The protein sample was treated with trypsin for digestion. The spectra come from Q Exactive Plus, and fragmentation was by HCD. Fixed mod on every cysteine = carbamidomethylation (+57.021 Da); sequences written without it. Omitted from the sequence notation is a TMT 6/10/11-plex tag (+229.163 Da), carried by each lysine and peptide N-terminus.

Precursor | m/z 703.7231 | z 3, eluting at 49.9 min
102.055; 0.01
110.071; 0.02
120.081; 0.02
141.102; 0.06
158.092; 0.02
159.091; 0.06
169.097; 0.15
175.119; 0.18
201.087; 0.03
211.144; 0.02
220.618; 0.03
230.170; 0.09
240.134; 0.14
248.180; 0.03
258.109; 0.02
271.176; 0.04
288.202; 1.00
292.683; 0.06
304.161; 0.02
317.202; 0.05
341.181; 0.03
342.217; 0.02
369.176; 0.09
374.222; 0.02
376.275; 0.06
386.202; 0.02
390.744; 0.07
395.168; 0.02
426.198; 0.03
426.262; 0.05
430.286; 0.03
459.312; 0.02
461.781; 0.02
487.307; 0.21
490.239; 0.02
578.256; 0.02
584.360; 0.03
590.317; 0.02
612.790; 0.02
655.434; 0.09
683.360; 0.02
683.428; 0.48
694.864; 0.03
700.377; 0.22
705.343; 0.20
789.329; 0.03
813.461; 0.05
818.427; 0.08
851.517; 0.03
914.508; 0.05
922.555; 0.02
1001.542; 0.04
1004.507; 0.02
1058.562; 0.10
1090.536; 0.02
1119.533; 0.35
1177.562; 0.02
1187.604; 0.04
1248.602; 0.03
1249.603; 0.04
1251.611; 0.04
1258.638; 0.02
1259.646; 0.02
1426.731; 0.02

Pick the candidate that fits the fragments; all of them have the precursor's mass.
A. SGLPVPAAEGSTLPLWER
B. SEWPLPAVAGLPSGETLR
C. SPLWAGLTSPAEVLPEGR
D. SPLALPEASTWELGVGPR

A, peptide SGLPVPAAEGSTLPLWER.

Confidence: almost certain
Annotation: 102.06 (immonium E), 158.09 (y1-NH3), 159.09 (immonium W), 175.12 (y1), 230.17 (whole tag), 240.13 (internal PAA), 258.11 (internal AEG), 304.16 (y2), 317.20 (b1), 369.18 (internal PAAE), 374.22 (b2), 426.20 (internal PAAEG), 459.31 (a3), 487.31 (b3), 490.24 (y3), 584.36 (b4), 655.43 (a5), 683.43 (b5), 700.38 (y5), 813.46 (y6), 851.52 (b7), 914.51 (y7), 922.56 (b8), 1001.54 (y8), 1058.56 (y9), 1187.60 (y10), 1258.64 (y11), 1259.65 (y11 isotope), 1426.73 (y13)